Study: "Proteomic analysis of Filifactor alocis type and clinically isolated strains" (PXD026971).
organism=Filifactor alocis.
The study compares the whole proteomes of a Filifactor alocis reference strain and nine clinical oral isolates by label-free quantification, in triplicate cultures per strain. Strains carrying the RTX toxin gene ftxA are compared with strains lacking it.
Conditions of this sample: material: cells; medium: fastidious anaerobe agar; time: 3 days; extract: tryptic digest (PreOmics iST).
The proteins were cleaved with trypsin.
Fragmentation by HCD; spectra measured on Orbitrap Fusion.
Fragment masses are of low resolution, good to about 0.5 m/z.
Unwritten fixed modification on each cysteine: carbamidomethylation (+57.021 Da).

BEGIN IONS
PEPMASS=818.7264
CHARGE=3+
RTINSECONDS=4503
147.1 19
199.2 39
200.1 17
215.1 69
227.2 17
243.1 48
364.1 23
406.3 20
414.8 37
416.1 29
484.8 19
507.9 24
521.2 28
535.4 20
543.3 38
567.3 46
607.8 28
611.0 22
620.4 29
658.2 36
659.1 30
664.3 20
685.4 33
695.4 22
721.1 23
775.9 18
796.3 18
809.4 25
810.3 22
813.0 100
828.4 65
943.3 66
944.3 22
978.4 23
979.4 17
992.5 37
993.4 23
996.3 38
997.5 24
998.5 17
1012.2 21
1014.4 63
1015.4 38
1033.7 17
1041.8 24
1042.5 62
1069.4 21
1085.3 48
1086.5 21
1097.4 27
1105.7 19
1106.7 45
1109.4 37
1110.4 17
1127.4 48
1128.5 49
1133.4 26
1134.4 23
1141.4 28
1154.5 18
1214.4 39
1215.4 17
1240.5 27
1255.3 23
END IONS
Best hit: EIEPERELMLEAADGLHDCVK 99%
Elemental formula: C103H168N28O37S2
Error: +0.3 ppm
Bonds covered: 14 of 20
Source protein: 4Fe-4S binding domain protein (HMPREF0389_01130, D6GSP3)
Taxon: Filifactor alocis
Residues whose order the peaks leave open: P4-L8, G15-L16, C19-V20
Annotation:
147.1 → y1 +K
406.3 → y3 +CV
521.2 → y4 +D
658.2 → y5 +H
828.4 → y7 +GL
414.8 → y7++
943.3 → y8 +D
1014.4 → y9 +A
507.9 → y9++
1085.3 → y10 +A
543.3 → y10++
1214.4 → y11 +E
607.8 → y11++
664.3 → y12++ +L
1042.5 → y18++
1106.7 → y19++ +E
775.9 → y20+++ +I
243.1 → b2 +EI
996.3 → b8
1127.4 → b9 +M
1240.5 → b10 +L
685.4 → b11++ +E
1097.4 → y19-H2O++
978.4 → b8-H2O
1109.4 → b9-H2O
215.1 → a2
721.1 → b12++ or y13-H2O++
944.3 → y8 isotope
979.4 → b8-H2O isotope
1015.4 → y9 isotope
1086.5 → y10 isotope
1215.4 → y11 isotope